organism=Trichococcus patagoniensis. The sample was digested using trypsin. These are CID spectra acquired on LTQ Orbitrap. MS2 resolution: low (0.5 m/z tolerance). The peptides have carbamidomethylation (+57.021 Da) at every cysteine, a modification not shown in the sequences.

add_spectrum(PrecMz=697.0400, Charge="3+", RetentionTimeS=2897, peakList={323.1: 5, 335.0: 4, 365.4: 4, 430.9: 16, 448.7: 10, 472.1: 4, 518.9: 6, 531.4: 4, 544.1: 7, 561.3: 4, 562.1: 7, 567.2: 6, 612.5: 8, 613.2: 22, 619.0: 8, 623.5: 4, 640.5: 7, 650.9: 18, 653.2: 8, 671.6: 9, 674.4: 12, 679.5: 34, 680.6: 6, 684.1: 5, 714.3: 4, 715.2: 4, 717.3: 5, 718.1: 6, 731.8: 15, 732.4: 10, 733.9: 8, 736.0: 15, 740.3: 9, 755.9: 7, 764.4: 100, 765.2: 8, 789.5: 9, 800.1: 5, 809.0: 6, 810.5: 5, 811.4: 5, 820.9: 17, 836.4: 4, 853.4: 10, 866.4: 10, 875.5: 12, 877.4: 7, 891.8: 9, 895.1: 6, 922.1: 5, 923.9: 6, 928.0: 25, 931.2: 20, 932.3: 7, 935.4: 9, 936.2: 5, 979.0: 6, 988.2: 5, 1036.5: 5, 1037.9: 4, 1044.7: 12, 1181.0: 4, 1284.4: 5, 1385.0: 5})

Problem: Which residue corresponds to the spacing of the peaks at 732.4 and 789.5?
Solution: Observed difference: 57.1. Matching residue: glycine (G). Residue mass: 57.0.

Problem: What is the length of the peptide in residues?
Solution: The peptide has 19 residues.

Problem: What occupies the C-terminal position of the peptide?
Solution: Arginine, symbol R.

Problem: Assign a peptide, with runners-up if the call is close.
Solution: AYTLLGLGTYFTAGEKEVR - near certain, 99%

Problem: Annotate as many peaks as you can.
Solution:
531.4: y4
717.3: y6
1036.5: y9
650.9: y11 2+
679.5: y12 2+
736.0: y13 2+
764.4: y14 2+
820.9: y15 2+
877.4: y16 2+
928.0: y17 2+
732.4: b7
789.5: b8
714.3: b7-H2O

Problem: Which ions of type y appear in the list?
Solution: y4, y6, y9, y11, y12, y13, y14, y15, y16 and y17.

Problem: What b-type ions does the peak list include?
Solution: b7 and b8.